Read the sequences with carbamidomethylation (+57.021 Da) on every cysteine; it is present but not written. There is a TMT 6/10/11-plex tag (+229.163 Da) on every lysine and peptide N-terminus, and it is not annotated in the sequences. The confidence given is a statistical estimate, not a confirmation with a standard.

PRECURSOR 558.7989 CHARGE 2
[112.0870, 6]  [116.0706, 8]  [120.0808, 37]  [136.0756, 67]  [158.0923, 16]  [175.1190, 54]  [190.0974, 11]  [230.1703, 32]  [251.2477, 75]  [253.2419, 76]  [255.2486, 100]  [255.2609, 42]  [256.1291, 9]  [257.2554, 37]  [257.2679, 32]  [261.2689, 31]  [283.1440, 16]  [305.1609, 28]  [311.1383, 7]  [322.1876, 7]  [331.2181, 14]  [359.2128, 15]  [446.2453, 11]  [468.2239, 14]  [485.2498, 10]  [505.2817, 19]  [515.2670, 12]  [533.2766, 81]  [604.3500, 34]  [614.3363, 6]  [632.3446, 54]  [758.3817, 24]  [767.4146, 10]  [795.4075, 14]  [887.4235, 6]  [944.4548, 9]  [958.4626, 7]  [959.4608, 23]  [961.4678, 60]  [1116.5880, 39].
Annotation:
m/z 175.1190: y1 +R
m/z 322.1876: y2 +F
m/z 485.2498: y3 +Y
m/z 758.3817: y6 +SSV
m/z 359.2128: b1 +E
m/z 446.2453: b2 +S
m/z 533.2766: b3 +S
m/z 632.3446: b4 +V
m/z 795.4075: b5 +Y
m/z 158.0923: y1-NH3
m/z 305.1609: y2-NH3
m/z 468.2239: y3-NH3
m/z 515.2670: b3-H2O
m/z 614.3363: b4-H2O
m/z 331.2181: a1
m/z 505.2817: a3
m/z 604.3500: a4
m/z 767.4146: a5
m/z 1116.5880: p
m/z 283.1440: int(YF-CO)
m/z 311.1383: int(YF)
m/z 112.0870: imm. R-NH3
m/z 120.0808: imm. F
m/z 136.0756: imm. Y
m/z 230.1703: cleaved tag
Peptide matches:
- ESSVYFR: firm, 99%
Elemental formula: C48[13C]4H78N11[15N]O15
Precursor error: +1.6 ppm
Intensity explained: 54%
Bonds covered: 6 of 6
Precursor neutral mass: 1115.583 Da
Order taken from the database: none

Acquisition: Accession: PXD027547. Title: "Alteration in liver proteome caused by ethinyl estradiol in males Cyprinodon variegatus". Organism: Cyprinodon variegatus. Experimental condition: run type: fraction series; material: liver; sex: male; TMT mix: 5 ethinyl estradiol 100 ng/L pools and 5 solvent control (DMSO) pools; time: 7 days exposure. The proteins were cleaved with trypsin. Which instrument? LTQ Orbitrap Elite.